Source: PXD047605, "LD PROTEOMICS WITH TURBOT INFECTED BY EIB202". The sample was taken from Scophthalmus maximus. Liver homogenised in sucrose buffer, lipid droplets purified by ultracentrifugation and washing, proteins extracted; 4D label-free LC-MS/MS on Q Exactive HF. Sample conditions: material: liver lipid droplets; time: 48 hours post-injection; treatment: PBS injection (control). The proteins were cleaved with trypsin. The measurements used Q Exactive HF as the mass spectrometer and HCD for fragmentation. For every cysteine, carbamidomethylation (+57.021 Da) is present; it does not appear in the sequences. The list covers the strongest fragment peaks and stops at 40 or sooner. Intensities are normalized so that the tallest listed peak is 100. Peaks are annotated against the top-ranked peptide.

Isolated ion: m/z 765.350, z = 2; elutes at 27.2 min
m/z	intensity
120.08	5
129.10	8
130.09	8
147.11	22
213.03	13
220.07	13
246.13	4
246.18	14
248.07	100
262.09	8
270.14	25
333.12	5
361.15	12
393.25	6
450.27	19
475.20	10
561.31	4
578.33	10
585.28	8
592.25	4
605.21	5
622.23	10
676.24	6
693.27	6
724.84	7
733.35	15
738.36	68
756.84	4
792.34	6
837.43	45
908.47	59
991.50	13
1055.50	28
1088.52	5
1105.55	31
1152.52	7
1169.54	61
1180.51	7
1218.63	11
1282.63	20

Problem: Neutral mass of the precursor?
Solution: Take the m/z, subtract 1.00728, multiply what remains by 2, and you get 1528.685 Da.

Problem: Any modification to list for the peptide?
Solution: Yes. Modification entry: oxidation on M5.

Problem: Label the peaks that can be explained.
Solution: [(147.11, "y1 +K"), (246.18, "y2 +V"), (393.25, "y3 +F"), (450.27, "y4 +G"), (578.33, "y5 +Q"), (738.36, "y6 +C"), (837.43, "y7 +V"), (908.47, "y8 +A"), (1055.50, "y9 +M(ox)"), (1169.54, "y10 +N"), (585.28, "y10++"), (1282.63, "y11 +I"), (248.07, "b2 +SC"), (361.15, "b3 +I"), (475.20, "b4 +N"), (622.23, "b5 +M(ox)"), (693.27, "b6 +A"), (792.34, "b7 +V"), (129.10, "y1-H2O"), (130.09, "y1-NH3"), (561.31, "y5-NH3"), (991.50, "y9-CH4SO"), (1105.55, "y10-CH4SO"), (1152.52, "y10-NH3"), (1218.63, "y11-CH4SO"), (605.21, "b5-NH3"), (676.24, "b6-NH3"), (220.07, "a2"), (733.35, "prec-CH4SO++"), (756.84, "prec-NH3++"), (262.09, "int. NM(ox)"), (120.08, "F immonium")]

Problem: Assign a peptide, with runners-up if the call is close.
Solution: SCINM(ox)AVCQGFVK, 99%

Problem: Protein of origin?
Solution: Protein downstream neighbor of Son (F2P81_002226, A0A6A4TGA4), residues 595 to 607; it is shared, with other genes numbering 1.

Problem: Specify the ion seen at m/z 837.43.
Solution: m/z 837.43 represents y7, namely the last 7 residues (VCQGFVK), charge 1+.